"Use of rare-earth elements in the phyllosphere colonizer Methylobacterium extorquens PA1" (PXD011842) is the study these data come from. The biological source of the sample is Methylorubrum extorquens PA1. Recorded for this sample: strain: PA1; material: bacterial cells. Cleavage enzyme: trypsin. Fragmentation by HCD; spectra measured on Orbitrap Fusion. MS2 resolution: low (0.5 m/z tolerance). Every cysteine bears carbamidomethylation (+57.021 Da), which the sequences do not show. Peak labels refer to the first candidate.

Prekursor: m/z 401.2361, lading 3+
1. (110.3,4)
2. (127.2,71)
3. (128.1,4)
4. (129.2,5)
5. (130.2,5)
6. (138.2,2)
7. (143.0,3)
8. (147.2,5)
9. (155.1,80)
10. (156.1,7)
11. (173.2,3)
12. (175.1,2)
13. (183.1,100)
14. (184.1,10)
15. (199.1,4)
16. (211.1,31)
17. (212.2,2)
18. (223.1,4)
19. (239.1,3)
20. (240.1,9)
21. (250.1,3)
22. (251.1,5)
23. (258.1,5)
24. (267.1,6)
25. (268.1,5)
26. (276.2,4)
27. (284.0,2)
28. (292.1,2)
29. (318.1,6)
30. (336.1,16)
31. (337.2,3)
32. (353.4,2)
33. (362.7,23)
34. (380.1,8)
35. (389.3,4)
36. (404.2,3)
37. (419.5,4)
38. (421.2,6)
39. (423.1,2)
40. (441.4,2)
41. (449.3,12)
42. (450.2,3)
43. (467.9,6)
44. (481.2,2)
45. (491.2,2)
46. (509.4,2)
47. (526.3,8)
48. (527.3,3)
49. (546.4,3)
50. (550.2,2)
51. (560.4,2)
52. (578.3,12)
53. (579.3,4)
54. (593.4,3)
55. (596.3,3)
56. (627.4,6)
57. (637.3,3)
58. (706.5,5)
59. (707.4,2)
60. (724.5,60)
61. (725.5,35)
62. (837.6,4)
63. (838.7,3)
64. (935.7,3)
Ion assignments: 147.2 [y1 +K], 276.2 [y2 +E], 389.3 [y3 +I], 526.3 [y4 +H], 627.4 [y5 +T], 724.5 [y6 +P], 362.7 [y6²⁺], 837.6 [y7 +L], 467.9 [y8²⁺ +P], 155.1 [b2 +GP], 183.1 [b4²⁺ +IP], 258.1 [y2-H2O], 250.1 [b3-H2O], 127.2 [a2], 240.1 [a3 or b5²⁺], 527.3 [y4 iso1], 725.5 [y6 iso1]
Rank 1: GPIPLPTHIEK (0.99)
Modifications: none
Elemental formula: C56H92N14O15
Calculated monoisotopic mass: 1200.6867 Da
Mass error: -0.2 ppm
Bond coverage: 9 of 10
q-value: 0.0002
Organism: Methylorubrum extorquens
Order taken from the database: G1-P2